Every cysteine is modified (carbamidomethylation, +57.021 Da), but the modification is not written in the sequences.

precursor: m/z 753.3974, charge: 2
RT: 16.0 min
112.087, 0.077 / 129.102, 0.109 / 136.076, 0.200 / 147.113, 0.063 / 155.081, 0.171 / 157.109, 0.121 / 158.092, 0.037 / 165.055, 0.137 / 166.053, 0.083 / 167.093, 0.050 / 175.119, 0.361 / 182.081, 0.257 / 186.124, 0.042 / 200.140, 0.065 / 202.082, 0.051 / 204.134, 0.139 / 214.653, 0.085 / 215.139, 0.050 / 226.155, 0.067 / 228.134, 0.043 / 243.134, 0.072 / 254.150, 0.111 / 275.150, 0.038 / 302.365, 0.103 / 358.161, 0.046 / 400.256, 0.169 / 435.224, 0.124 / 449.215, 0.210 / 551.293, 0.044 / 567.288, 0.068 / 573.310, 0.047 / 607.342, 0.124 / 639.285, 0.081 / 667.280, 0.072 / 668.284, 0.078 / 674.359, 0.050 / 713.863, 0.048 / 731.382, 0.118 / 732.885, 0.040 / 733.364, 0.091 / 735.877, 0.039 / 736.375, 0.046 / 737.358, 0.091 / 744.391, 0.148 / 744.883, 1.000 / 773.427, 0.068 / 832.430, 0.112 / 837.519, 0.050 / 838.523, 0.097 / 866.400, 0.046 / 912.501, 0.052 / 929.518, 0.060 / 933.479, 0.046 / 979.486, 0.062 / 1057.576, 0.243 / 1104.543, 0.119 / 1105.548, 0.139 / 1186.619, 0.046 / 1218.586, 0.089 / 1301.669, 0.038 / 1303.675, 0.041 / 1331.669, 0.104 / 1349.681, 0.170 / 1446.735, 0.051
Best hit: RYEGAGVVTGNNLR
Estimated confidence: 0.50
Other contenders: RYEGAGVVTGNNIR, 0.50
Leucine and isoleucine cannot be told apart here.
Observed mass: 1504.780 Da
What each peak is, taking the likeliest candidate:
112.087,imm. R-NH3
136.076,imm. Y
157.109,y1-H2O
158.092,y1-NH3
175.119,y1
200.140,internal NL-CO
228.134,internal NL
449.215,b3
573.310,y5
674.359,y6
733.364,b7
744.391,prec-H2O++
744.883,prec-NH3++
773.427,y7
832.430,b8
929.518,y9
933.479,b9
1057.576,y11
1104.543,b11
1105.548,b11 isotope
1186.619,y12
1218.586,b12
1303.675,a13
1331.669,b13
1349.681,y13

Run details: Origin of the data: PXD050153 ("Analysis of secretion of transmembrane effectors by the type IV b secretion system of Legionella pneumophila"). Source species: Legionella pneumophila. Sucrose gradient membrane fractionation into 12 fractions, optional 8 M urea extraction, SDS-PAGE, in-gel trypsin/chymotrypsin digestion; Easy-nLC 1200 reversed phase 57 or 87 min gradient, Q Exactive HF data-dependent HCD. Protease for the digest: trypsin. MS/MS fragmentation: HCD.